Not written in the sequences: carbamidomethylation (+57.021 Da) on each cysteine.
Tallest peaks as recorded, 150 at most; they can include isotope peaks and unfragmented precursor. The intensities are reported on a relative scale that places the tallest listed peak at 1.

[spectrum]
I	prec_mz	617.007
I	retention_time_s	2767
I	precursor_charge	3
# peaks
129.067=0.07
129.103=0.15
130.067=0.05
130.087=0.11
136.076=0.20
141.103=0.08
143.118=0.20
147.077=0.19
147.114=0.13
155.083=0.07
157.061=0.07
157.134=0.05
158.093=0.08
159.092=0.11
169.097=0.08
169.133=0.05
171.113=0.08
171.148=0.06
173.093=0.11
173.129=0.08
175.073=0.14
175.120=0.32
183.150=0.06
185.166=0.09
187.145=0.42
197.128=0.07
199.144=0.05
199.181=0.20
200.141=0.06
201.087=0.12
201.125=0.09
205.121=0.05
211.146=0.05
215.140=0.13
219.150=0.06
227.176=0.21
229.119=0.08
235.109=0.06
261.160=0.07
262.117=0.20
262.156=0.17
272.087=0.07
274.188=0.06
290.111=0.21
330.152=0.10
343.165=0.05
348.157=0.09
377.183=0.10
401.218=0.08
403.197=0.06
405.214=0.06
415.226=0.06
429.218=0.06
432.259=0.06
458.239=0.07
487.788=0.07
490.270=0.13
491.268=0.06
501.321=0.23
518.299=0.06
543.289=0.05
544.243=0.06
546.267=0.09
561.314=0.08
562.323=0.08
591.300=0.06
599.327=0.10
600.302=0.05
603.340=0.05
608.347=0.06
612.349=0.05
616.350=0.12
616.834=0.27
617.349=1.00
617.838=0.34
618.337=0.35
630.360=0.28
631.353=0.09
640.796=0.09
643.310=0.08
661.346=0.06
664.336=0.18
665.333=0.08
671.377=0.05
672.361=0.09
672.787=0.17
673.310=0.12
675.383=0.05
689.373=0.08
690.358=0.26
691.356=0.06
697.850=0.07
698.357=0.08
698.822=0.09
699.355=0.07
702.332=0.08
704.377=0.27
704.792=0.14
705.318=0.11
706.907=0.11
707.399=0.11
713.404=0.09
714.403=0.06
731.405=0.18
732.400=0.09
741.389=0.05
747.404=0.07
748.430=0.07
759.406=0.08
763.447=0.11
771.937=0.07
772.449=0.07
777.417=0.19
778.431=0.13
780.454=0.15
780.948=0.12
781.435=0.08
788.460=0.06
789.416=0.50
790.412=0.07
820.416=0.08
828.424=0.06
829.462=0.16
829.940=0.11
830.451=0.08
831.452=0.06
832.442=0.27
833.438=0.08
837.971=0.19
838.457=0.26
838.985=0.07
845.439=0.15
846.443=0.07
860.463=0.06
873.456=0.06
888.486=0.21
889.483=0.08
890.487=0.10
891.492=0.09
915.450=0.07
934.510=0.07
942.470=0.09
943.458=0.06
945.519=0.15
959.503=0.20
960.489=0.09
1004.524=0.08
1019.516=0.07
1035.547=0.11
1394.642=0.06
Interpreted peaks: 175.12 -> y1 +R | 274.19 -> y2 +V | 501.32 -> y4 +NL | 630.36 -> y5 +E | 731.41 -> y6 +T | 845.44 -> y7 +N | 959.50 -> y8 +N | 706.91 -> y12++ | 780.45 -> y13++ +F | 837.97 -> y14++ +D | 175.07 -> b2 +SS | 664.34 -> b6 | 777.42 -> b7 +I | 890.49 -> b8 +I | 1004.52 -> b9 +N | 158.09 -> y1-NH3 | 612.35 -> y5-H2O | 713.40 -> y6-H2O | 828.42 -> y7-NH3 | 942.47 -> y8-NH3 | 771.94 -> y13-NH3++ | 829.46 -> y14-NH3++ | 157.06 -> b2-H2O | 272.09 -> b3-H2O | 759.41 -> b7-H2O | 147.08 -> a2 | 490.27 -> DFAK[Dimethyl] internal | 714.40 -> y6-H2O isotope | 846.44 -> y7 isotope | 891.49 -> b8 isotope
Possible peptides:
1) SSDFAK[Dimethyl]IINNTENLVR [probable, 85%]
Modifications: dimethylation on K6
Intensity explained: 22%
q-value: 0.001
Protein: Phosphoserine aminotransferase (PSAT1, Q9Y617)
Location: 46-61

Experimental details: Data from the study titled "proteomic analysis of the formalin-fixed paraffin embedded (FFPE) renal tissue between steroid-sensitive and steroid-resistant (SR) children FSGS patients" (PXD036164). Species: Homo sapiens. Recorded for this sample: material: kidney biopsy, formalin-fixed paraffin-embedded; clinical group: focal segmental glomerulosclerosis (children). Protease used: trypsin. The instrument in this experiment was Q Exactive HF; ions were fragmented by HCD.